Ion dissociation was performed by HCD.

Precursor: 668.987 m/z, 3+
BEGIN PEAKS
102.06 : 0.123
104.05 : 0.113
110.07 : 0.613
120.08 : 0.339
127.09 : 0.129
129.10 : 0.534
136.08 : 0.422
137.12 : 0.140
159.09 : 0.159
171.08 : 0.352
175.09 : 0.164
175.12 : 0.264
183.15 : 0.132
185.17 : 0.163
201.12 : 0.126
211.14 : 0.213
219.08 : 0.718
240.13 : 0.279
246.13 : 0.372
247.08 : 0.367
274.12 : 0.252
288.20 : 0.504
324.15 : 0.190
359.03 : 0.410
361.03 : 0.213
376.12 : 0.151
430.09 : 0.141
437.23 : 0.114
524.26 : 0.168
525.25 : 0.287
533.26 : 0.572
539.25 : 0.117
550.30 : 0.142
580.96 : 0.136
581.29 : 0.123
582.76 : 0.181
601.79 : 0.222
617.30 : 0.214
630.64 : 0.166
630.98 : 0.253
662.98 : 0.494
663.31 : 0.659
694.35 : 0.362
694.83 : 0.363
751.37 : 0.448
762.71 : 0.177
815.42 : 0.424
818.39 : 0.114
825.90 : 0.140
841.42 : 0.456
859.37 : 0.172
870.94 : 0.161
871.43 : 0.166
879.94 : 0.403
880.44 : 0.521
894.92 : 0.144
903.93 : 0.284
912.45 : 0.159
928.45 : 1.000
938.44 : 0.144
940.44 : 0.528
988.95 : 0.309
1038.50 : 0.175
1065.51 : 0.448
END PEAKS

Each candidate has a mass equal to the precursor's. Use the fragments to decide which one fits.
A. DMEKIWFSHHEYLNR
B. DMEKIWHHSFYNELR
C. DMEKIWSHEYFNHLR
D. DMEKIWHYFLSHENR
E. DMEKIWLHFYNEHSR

It's B: DMEKIWHHSFYNELR.

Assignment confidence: almost certain, 99%
Assignments: 175.12 -> y1, 288.20 -> y2, 694.35 -> y5, 841.42 -> y6, 928.45 -> y7, 1065.51 -> y8, 533.26 -> y8^2+, 601.79 -> y9^2+, 694.83 -> y10^2+, 751.37 -> y11^2+, 815.42 -> y12^2+, 879.94 -> y13^2+, 630.64 -> y14^3+, 247.08 -> b2, 376.12 -> b3, 617.30 -> b5, 940.44 -> b7, 539.25 -> b8^2+, 582.76 -> b9^2+, 859.37 -> b13^2+, 524.26 -> y8-H2O^2+, 870.94 -> y13-H2O^2+, 871.43 -> y13-NH3^2+, 219.08 -> a2, 912.45 -> a7, 662.98 -> precursor-H2O^3+, 663.31 -> precursor-NH3^3+, 324.15 -> WH internal, 437.23 -> IWH internal, 102.06 -> imm(E), 104.05 -> imm(M), 110.07 -> imm(H), 120.08 -> imm(F), 136.08 -> imm(Y), 159.09 -> imm(W), 630.98 -> y14^3+ isotope, 880.44 -> y13^2+ isotope